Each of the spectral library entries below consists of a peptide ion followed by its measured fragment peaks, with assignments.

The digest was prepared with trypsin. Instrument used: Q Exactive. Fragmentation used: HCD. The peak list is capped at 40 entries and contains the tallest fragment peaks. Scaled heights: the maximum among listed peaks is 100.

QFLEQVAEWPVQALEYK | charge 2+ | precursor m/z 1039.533
197.129 14 int PV
201.123 13
215.139 15 int LE-28
228.135 32 int QV
230.130 17
231.113 32
240.098 39
243.134 80 int LE
248.139 57 a2
258.106 16
276.135 61 b2
310.177 42 y2
311.172 14
312.156 35
325.188 69 int PVQ
338.185 26
371.199 46
372.193 67 b3-17
389.220 55 b3
396.223 63 int PVQA
421.209 16 y3-18
500.255 33 b4-18
501.238 34 b4-17
509.310 33 int PVQAL
551.261 13
623.339 38 y5
628.305 16 b5-18
629.292 17 b5-17
638.351 37 int PVQALE
664.340 15
733.387 15 y6-18
734.371 16 y6-17
751.399 30 y6
878.444 17
947.519 100 y8
1032.960 29
1033.300 18
1133.595 48 y9
1262.646 17 y10
1333.686 30 y11
Conf.: almost certain

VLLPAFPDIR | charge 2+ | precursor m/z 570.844
183.113 1
183.150 3 int LP-28
185.129 1
185.165 54 a2
199.182 3
201.124 3
211.144 2 int LP
211.180 2
213.088 6 int PD
213.160 48 b2
231.119 1
239.175 1
263.864 1
271.177 7 y2-17
272.137 1
288.203 100 y2
316.166 11 int PAF
326.172 3 int PDI
349.995 1
360.155 2 int FPD
397.113 1
397.192 1
398.275 2
403.231 2 y3
408.224 5 y7^2
440.247 2
483.258 11 y4-17
500.285 19 y4
528.246 5 int PAFPD
584.354 1
610.258 2
642.353 2
647.351 17 y5
718.390 25 y6
740.361 2
815.443 76 y7
928.529 10 y8
Conf.: almost certain